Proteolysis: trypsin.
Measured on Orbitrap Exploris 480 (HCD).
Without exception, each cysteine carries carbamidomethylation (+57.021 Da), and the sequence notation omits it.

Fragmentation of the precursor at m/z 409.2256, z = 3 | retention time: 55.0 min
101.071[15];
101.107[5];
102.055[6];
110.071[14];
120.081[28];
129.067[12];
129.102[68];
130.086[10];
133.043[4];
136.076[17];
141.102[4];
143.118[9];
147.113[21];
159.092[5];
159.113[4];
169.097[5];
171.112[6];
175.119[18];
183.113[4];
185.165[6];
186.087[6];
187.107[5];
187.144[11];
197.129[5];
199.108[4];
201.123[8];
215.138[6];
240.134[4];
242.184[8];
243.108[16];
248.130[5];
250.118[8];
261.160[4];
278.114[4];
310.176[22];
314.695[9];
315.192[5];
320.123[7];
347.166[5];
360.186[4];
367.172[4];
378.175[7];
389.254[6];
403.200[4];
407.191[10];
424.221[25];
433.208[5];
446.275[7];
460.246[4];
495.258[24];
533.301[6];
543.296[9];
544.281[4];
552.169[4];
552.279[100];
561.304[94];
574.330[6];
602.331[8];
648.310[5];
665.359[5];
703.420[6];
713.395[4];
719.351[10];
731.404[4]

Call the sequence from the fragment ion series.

Neutral mass 1224.655 Da (precursor m/z 409.2256, 3+).

y ions: C-terminus first, starting mass water plus a proton (19.018):
y1 147.113: +128.095 = K
y2 310.176: +163.063 = Y
y3 424.221: +114.045 = N
y4 495.258: +71.037 = A
y5 552.279: +57.021 = G
y6 665.359: +113.080 = L/I
The whole peptide (MH+) lies 560.30 above the last y ion, matching a gap (residues unknown)

b series, reading in from the N-terminus, initial value a proton (1.007):
b2 242.184: +241.177 = possibly K + L/I (order not shown)
b3 389.254: +147.070 = F
b4 446.275: +57.021 = G
b5 561.304: +115.029 = D
b7 731.404: +170.100 = possibly A + V, or G + L/I (order not shown)

Putting the steps together: <241.177>FGDLGANYK. This is not a full sequence. Each L may be isoleucine.

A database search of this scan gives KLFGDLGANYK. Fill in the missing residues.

KL weighs 241.179, for the gap of 241.177.
Total: 1224.650 Da calculated, 1224.655 Da from the precursor.

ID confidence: 0.99
Peak assignments: 101.071 is internal GA-CO | 101.107 is a1 | 120.081 is Imm-F | 129.067 is internal GA | 129.102 is y1-H2O | 130.086 is y1-NH3 | 136.076 is Imm-Y | 143.118 is internal LG-CO | 147.113 is y1 | 171.112 is internal LG | 186.087 is internal AN | 242.184 is b2 | 243.108 is internal GAN | 248.130 is y4++ | 250.118 is internal NY-CO | 261.160 is internal LF | 278.114 is internal NY | 310.176 is y2 | 320.123 is internal FGD | 389.254 is b3 | 407.191 is y3-NH3 | 424.221 is y3 | 433.208 is internal LFGD | 446.275 is b4 | 495.258 is y4 | 543.296 is b5-H2O | 544.281 is b5-NH3 | 552.279 is y5 | 561.304 is b5 | 665.359 is y6 | 713.395 is b7-H2O | 731.404 is b7